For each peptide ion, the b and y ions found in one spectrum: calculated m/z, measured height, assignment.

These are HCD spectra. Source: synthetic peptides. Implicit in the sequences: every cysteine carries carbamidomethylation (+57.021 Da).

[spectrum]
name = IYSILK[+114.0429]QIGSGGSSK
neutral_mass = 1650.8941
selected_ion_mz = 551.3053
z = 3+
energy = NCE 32
| m/e | Relative | assignment |
| --- | --- | --- |
| 147.113 | 6 | y1 |
| 234.145 | 7 | y2 |
| 277.155 | 22 | b2 |
| 321.177 | 5 | y3 |
| 364.187 | 14 | b3 |
| 378.198 | 5 | y4 |
| 435.220 | 13 | y5 |
| 477.271 | 7 | b4 |
| 522.252 | 19 | y6 |
| 531.781 | 24 | y10^2 |
| 579.273 | 100 | y7 |
| 588.323 | 29 | y11^2 |
| 590.355 | 2 | b5 |
| 644.865 | 5 | y12^2 |
| 688.381 | 13 | y13^2 |
| 692.357 | 48 | y8 |
| 769.912 | 4 | y14^2 |
| 820.416 | 38 | y9 |
| 832.493 | 3 | b6 |
| 960.551 | 4 | b7 |
| 1062.554 | 25 | y10 |
| 1175.638 | 14 | y11 |

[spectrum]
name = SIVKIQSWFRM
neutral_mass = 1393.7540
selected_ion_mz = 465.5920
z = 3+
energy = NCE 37
| m/e | Relative | assignment |
| --- | --- | --- |
| 150.058 | 10 | y1 |
| 201.123 | 23 | b2 |
| 306.159 | 7 | y2 |
| 453.228 | 23 | y3 |
| 548.292 | 14 | y8^2 |
| 597.826 | 7 | y9^2 |
| 639.307 | 21 | y4 |
| 726.339 | 57 | y5 |
| 854.398 | 86 | y6 |
| 967.482 | 100 | y7 |
| 1095.577 | 8 | y8 |

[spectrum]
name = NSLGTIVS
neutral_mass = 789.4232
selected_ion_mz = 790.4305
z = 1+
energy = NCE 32
| m/e | Relative | assignment |
| --- | --- | --- |
| 202.082 | 85 | b2 |
| 205.118 | 18 | y2 |
| 315.166 | 100 | b3 |
| 372.188 | 48 | b4 |
| 473.235 | 52 | b5 |
| 586.320 | 20 | b6 |

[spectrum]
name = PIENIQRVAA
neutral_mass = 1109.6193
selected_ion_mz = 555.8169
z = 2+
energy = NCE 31
| m/e | Relative | assignment |
| --- | --- | --- |
| 161.092 | 3 | y2 |
| 211.144 | 23 | b2 |
| 340.187 | 12 | b3 |
| 416.262 | 6 | y4 |
| 426.240 | 24 | b7^2 |
| 454.230 | 8 | b4 |
| 475.775 | 12 | b8^2 |
| 511.293 | 7 | b9^2 |
| 544.320 | 18 | y5 |
| 657.404 | 9 | y6 |
| 771.447 | 33 | y7 |
| 900.490 | 100 | y8 |
| 1013.574 | 28 | y9 |

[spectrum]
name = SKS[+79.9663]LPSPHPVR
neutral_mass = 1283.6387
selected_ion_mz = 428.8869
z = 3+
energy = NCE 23
| m/e | Relative | assignment |
| --- | --- | --- |
| 175.119 | 8 | y1 |
| 186.124 | 4 | y3^2 |
| 216.134 | 51 | b2 |
| 254.653 | 5 | y4^2 |
| 303.180 | 35 | y5^2 |
| 346.696 | 8 | y6^2 |
| 371.240 | 100 | y3 |
| 383.133 | 4 | b3 |
| 389.181 | 3 | b7^2 |
| 395.222 | 99 | y7^2 |
| 451.764 | 38 | y8^2 |
| 457.710 | 33 | b8^2 |
| 508.299 | 11 | y4 |
| 535.263 | 45 | y9^2 |
| 605.352 | 20 | y5 |
| 680.302 | 6 | b6 |
| 692.384 | 10 | y6 |
| 789.437 | 12 | y7 |

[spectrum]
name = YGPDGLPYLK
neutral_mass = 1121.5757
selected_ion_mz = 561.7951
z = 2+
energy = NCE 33
| m/e | Relative | assignment |
| --- | --- | --- |
| 147.113 | 15 | y1 |
| 221.092 | 12 | b2 |
| 260.197 | 12 | y2 |
| 423.260 | 4 | y3 |
| 433.172 | 2 | b4 |
| 451.753 | 100 | y8^2 |
| 480.263 | 13 | y9^2 |
| 520.313 | 71 | y4 |
| 603.277 | 2 | b6 |
| 633.397 | 5 | y5 |
| 690.419 | 39 | y6 |
| 700.330 | 3 | b7 |
| 805.445 | 49 | y7 |
| 902.498 | 20 | y8 |
| 959.520 | 31 | y9 |

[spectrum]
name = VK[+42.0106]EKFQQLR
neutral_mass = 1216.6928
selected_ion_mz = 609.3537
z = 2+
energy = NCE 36
| m/e | Relative | assignment |
| --- | --- | --- |
| 175.119 | 18 | y1 |
| 270.181 | 38 | b2 |
| 288.203 | 7 | y2 |
| 399.224 | 11 | b3 |
| 410.245 | 9 | y6^2 |
| 416.262 | 6 | y3 |
| 474.767 | 2 | y7^2 |
| 544.320 | 16 | y4 |
| 559.819 | 54 | y8^2 |
| 674.387 | 2 | b5 |
| 691.389 | 47 | y5 |
| 802.446 | 7 | b6 |
| 819.484 | 49 | y6 |
| 930.504 | 9 | b7 |
| 948.526 | 100 | y7 |
| 1118.632 | 9 | y8 |

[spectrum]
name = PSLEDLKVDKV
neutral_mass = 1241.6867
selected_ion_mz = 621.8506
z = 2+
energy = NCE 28
| m/e | Relative | assignment |
| --- | --- | --- |
| 118.086 | 10 | y1 |
| 185.092 | 52 | b2 |
| 246.181 | 18 | y2 |
| 298.176 | 15 | b3 |
| 361.208 | 14 | y3 |
| 427.219 | 18 | b4 |
| 460.277 | 11 | y4 |
| 499.264 | 8 | b9^2 |
| 529.808 | 19 | y9^2 |
| 542.246 | 24 | b5 |
| 563.311 | 100 | b10^2 |
| 573.324 | 41 | y10^2 |
| 588.372 | 20 | y5 |
| 655.330 | 9 | b6 |
| 701.456 | 20 | y6 |
| 783.425 | 15 | b7 |
| 816.483 | 38 | y7 |
| 945.525 | 39 | y8 |
| 997.520 | 44 | b9 |
| 1058.609 | 51 | y9 |
| 1145.641 | 52 | y10 |

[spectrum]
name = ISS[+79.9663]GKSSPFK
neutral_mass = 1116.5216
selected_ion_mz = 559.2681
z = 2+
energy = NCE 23
| m/e | Relative | assignment |
| --- | --- | --- |
| 147.113 | 38 | y1 |
| 201.123 | 25 | b2 |
| 368.122 | 15 | b3 |
| 391.234 | 25 | y3 |
| 459.210 | 75 | y8^2 |
| 478.266 | 15 | y4 |
| 502.726 | 100 | y9^2 |
| 553.238 | 25 | b5 |
| 565.298 | 42 | y5 |
| 640.270 | 7 | b6 |
| 727.302 | 12 | b7 |
| 750.414 | 35 | y7 |
| 917.413 | 25 | y8 |
| 971.423 | 29 | b9 |
| 1004.445 | 18 | y9 |

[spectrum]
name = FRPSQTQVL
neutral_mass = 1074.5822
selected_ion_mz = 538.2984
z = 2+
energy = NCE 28
| m/e | Relative | assignment |
| --- | --- | --- |
| 132.102 | 36 | y1 |
| 231.170 | 28 | y2 |
| 304.177 | 29 | b2 |
| 359.188 | 12 | b6^2 |
| 423.217 | 33 | b7^2 |
| 472.751 | 38 | b8^2 |
| 616.320 | 19 | b5 |
| 717.368 | 19 | b6 |
| 772.420 | 13 | y7 |
| 845.426 | 100 | b7 |
| 944.495 | 23 | b8 |

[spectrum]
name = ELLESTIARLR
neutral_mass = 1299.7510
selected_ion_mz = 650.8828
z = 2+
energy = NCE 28
| m/e | Relative | assignment |
| --- | --- | --- |
| 175.119 | 64 | y1 |
| 243.134 | 69 | b2 |
| 288.203 | 12 | y2 |
| 356.218 | 15 | b3 |
| 365.240 | 8 | y6^2 |
| 408.756 | 97 | y7^2 |
| 444.304 | 8 | y3 |
| 473.277 | 13 | y8^2 |
| 485.261 | 14 | b4 |
| 515.341 | 8 | y4 |
| 529.819 | 46 | y9^2 |
| 586.362 | 100 | y10^2 |
| 729.473 | 10 | y6 |
| 816.505 | 24 | y7 |
| 945.548 | 20 | y8 |
| 1013.563 | 12 | b9 |
| 1058.632 | 11 | y9 |
| 1126.647 | 36 | b10 |

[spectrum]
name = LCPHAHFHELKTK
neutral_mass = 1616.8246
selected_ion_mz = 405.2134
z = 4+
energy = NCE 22
| m/e | Relative | assignment |
| --- | --- | --- |
| 147.113 | 1 | y1 |
| 245.173 | 2 | y4^2 |
| 248.160 | 1 | y2 |
| 274.122 | 12 | b2 |
| 370.873 | 1 | y9^3 |
| 378.224 | 2 | y6^2 |
| 416.560 | 9 | y10^3 |
| 448.911 | 100 | y11^3 |
| 451.758 | 2 | y7^2 |
| 489.340 | 2 | y4 |
| 500.732 | 1 | b8^2 |
| 502.254 | 33 | y12^3 |
| 520.288 | 2 | y8^2 |
| 555.806 | 7 | y9^2 |
| 565.253 | 2 | b9^2 |
| 618.382 | 2 | y5 |
| 624.336 | 9 | y10^2 |

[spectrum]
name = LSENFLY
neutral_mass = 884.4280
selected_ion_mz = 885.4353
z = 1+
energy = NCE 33
| m/e | Relative | assignment |
| --- | --- | --- |
| 182.081 | 49 | y1 |
| 201.123 | 73 | b2 |
| 295.165 | 69 | y2 |
| 444.209 | 57 | b4 |
| 591.277 | 100 | b5 |
| 704.361 | 21 | b6 |